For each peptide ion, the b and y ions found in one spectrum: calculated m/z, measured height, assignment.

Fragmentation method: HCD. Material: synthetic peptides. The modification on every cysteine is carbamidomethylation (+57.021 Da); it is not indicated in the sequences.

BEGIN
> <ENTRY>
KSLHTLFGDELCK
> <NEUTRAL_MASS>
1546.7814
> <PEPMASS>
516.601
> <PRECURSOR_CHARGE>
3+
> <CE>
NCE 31
# Mass, I(rel), assignment
147.113, 46, y1
216.134, 2, b2
233.642, 12, b4^2+
284.166, 32, b5^2+
307.143, 51, y2
329.218, 4, b3
340.708, 24, b6^2+
414.242, 15, b7^2+
420.228, 27, y3
434.697, 15, y7^2+
442.753, 2, b8^2+
466.277, 30, b4
500.267, 9, b9^2+
549.270, 18, y4
564.788, 11, b10^2+
567.325, 22, b5
610.292, 12, y10^2+
621.330, 4, b11^2+
664.297, 18, y5
680.409, 16, b6
701.345, 18, b12^2+
710.350, 19, y12^2+
721.319, 94, y6
827.477, 3, b7
868.387, 100, y7
981.471, 13, y8
1082.519, 8, y9
1128.568, 3, b10
END

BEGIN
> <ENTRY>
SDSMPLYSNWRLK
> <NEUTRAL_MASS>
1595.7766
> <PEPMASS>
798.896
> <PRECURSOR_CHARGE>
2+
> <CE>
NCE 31
# Mass, I(rel), assignment
147.113, 3, y1
203.066, 16, b2
260.197, 2, y2
290.098, 58, b3
416.298, 4, y3
421.139, 3, b4
483.761, 4, y7^2+
518.192, 2, b5
540.303, 3, y8^2+
588.830, 65, y9^2+
602.377, 5, y4
631.276, 2, b6
654.350, 9, y10^2+
697.866, 6, y11^2+
716.420, 7, y5
755.380, 1, y12^2+
803.452, 33, y6
966.516, 40, y7
1079.600, 17, y8
1176.652, 100, y9
1307.693, 3, y10
1337.594, 1, b11
1394.725, 2, y11
END

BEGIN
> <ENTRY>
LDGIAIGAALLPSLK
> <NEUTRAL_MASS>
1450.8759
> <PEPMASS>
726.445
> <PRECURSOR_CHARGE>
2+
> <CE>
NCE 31
# Mass, I(rel), assignment
147.113, 3, y1
229.118, 15, b2
260.197, 4, y2
286.140, 84, b3
347.229, 4, y3
399.224, 14, b4
444.282, 100, y4
470.261, 35, b5
491.818, 1, y10^2+
557.366, 14, y5
583.345, 5, b6
640.366, 1, b7
670.450, 8, y6
711.404, 1, b8
741.487, 11, y7
782.441, 3, b9
812.524, 9, y8
869.545, 63, y9
895.525, 2, b10
982.630, 25, y10
1008.609, 1, b11
1053.667, 35, y11
1166.751, 1, y12
1223.772, 2, y13
1338.799, 1, y14
END

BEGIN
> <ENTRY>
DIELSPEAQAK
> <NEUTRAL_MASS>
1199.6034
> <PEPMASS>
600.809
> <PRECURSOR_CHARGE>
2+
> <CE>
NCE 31
# Mass, I(rel), assignment
147.113, 11, y1
218.150, 9, y2
229.118, 76, b2
322.174, 22, y6^2+
346.208, 12, y3
358.161, 78, b3
365.690, 9, y7^2+
417.246, 21, y4
471.245, 12, b4
543.295, 2, y10^2+
546.288, 8, y5
558.277, 7, b5
643.341, 99, y6
730.373, 100, y7
843.457, 57, y8
972.500, 48, y9
END

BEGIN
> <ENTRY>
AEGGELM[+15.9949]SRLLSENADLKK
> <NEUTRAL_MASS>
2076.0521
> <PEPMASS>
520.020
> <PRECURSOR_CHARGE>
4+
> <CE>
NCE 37
# Mass, I(rel), assignment
147.113, 54, y1
194.650, 4, y3^2+
201.087, 100, b2
258.108, 7, b3
275.208, 48, y2
287.682, 3, y5^2+
315.130, 3, b4
344.703, 5, y6^2+
388.292, 50, y3
409.224, 5, y7^2+
429.586, 2, y11^3+
452.740, 9, y8^2+
458.596, 2, y12^3+
503.319, 32, y4
507.608, 4, y13^3+
545.303, 10, y14^3+
574.356, 27, y5
643.875, 8, y11^2+
687.391, 53, y12^2+
688.399, 60, y6
760.909, 60, y13^2+
817.441, 60, y7
817.451, 60, y14^2+
881.972, 5, y15^2+
904.473, 48, y8
910.483, 5, y16^2+
1017.557, 6, y9
1060.509, 6, b10
1130.642, 3, y10
END

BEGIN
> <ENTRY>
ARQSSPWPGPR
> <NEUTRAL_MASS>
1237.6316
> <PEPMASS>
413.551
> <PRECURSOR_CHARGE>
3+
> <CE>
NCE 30
# Mass, I(rel), assignment
175.119, 5, y1
213.627, 14, y4^2+
228.146, 2, b2
265.638, 2, b5^2+
272.172, 4, y2
314.164, 6, b6^2+
329.193, 11, y3
356.204, 2, b3
407.204, 2, b7^2+
426.246, 100, y4
443.236, 3, b4
530.268, 41, b5
612.325, 4, y5
627.321, 2, b6
709.378, 5, y6
813.400, 5, b7
END

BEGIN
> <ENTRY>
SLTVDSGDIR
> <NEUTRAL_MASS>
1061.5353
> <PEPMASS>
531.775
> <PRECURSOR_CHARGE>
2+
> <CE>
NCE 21
# Mass, I(rel), assignment
175.119, 2, y1
201.123, 68, b2
288.203, 18, y2
302.171, 32, b3
331.659, 1, y6^2+
381.193, 1, y7^2+
401.239, 7, b4
403.230, 1, y3
431.717, 49, y8^2+
460.251, 9, y4
488.259, 4, y9^2+
516.266, 6, b5
547.283, 18, y5
603.298, 2, b6
660.320, 1, b7
662.310, 83, y6
761.379, 46, y7
775.347, 3, b8
862.427, 100, y8
888.431, 1, b9
END

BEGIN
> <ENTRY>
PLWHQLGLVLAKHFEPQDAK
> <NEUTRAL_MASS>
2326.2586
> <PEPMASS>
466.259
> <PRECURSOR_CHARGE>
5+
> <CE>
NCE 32
# Mass, I(rel), assignment
147.113, 45, y1
211.144, 26, b2
218.150, 96, y2
231.121, 18, y4^2+
267.645, 8, b4^2+
279.648, 39, y5^2+
331.674, 37, b5^2+
333.177, 34, y3
388.216, 14, b6^2+
397.223, 8, b3
416.727, 72, b7^2+
461.235, 15, y4
473.269, 43, b8^2+
486.233, 32, y8^2+
498.630, 9, b13^3+
522.803, 18, b9^2+
534.282, 23, b4
547.652, 3, b14^3+
550.280, 9, y9^2+
558.288, 100, y5
579.345, 6, b10^2+
585.799, 25, y10^2+
590.667, 4, b15^3+
642.341, 38, y11^2+
644.355, 3, y17^3+
662.341, 19, b5
687.331, 7, y6
691.875, 13, y12^2+
747.441, 4, b13^2+
775.425, 4, b6
776.928, 4, y14^2+
832.446, 40, b7
834.399, 18, y7
945.531, 28, b8
971.458, 10, y8
1044.599, 5, b9
1228.720, 3, b11
END

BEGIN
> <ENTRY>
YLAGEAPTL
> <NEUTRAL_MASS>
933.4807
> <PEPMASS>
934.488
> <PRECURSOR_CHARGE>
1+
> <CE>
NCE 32
# Mass, I(rel), assignment
233.150, 20, y2
277.155, 26, b2
330.202, 100, y3
348.192, 16, b3
401.239, 25, y4
405.213, 3, b4
534.256, 13, b5
605.293, 10, b6
658.341, 3, y7
END

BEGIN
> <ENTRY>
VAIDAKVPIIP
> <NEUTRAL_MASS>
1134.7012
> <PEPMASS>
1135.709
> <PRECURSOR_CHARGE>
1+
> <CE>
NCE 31
# Mass, I(rel), assignment
171.113, 10, b2
399.224, 19, b4
470.261, 33, b5
598.356, 28, b6
697.424, 100, b7
1020.645, 19, b10
END

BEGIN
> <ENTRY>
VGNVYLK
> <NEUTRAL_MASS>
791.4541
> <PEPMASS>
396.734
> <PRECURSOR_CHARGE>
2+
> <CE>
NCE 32
# Mass, I(rel), assignment
136.074, 19, imm Y
147.113, 53, y1
157.097, 30, b2
260.197, 68, y2
271.140, 97, b3
370.208, 3, b4
423.260, 72, y3
522.329, 13, y4
636.372, 19, y5
693.393, 100, y6
END